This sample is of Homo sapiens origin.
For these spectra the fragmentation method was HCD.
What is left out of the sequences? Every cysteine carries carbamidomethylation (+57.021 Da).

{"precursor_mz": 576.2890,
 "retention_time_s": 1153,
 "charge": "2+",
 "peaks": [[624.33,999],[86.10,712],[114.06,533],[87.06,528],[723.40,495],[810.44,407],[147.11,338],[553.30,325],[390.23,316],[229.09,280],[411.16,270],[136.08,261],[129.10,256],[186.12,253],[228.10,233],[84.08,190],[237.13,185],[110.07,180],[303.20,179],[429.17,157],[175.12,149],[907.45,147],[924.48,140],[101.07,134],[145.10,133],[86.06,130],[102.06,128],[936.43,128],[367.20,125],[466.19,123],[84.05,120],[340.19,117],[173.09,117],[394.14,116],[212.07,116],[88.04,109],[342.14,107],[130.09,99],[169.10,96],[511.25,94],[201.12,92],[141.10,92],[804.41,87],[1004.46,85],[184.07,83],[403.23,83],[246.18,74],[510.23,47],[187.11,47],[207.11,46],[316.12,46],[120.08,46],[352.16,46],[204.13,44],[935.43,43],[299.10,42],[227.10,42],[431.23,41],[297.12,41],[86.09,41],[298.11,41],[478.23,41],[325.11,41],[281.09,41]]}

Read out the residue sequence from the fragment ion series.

Neutral mass 1150.563 Da (precursor m/z 576.2890, 2+).

Beginning at water plus a proton (19.018), read the y ions from the C-terminus:
y1 147.11: +128.09 = K
y2 246.18: +99.07 = V
y3 303.20: +57.02 = G
y4 390.23: +87.03 = S
y5 553.30: +163.07 = Y
y6 624.33: +71.03 = A
y7 723.40: +99.07 = V
y8 810.44: +87.04 = S
y9 924.48: +114.04 = N
Remaining mass between the last y ion and MH+: 227.09 = a gap, not read here

For the b series, read from the N-terminus and start from a proton (1.007):
b1 114.06: +113.05 = A with the terminal +42.01
b2 228.10: +114.04 = N
b3 342.14: +114.04 = N
b4 429.17: +87.03 = S

Calculated mass 1150.562 Da; matched peptide [Acetyl]-ANNSVAYSGVK.

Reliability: 0.99
Interpreted peaks: 147.11 [y1]; 246.18 [y2]; 303.20 [y3]; 390.23 [y4]; 553.30 [y5]; 624.33 [y6]; 723.40 [y7]; 810.44 [y8]; 924.48 [y9]; 114.06 [b1]; 228.10 [b2]; 342.14 [b3]; 429.17 [b4]; 129.10 [y1-H2O]; 130.09 [y1-NH3]; 907.45 [y9-NH3]; 511.25 [y10-NH3++]; 325.11 [b3-NH3]; 411.16 [b4-H2O]; 510.23 [b5-H2O]; 86.06 [a1]; 169.10 [internal SV-H2O]; 187.11 [internal SV]; 229.09 [internal NN]; 298.11 [internal NNS-H2O]; 316.12 [internal NNS]; 84.08 [imm K-NH3]; 87.06 [imm N]; 136.08 [imm Y]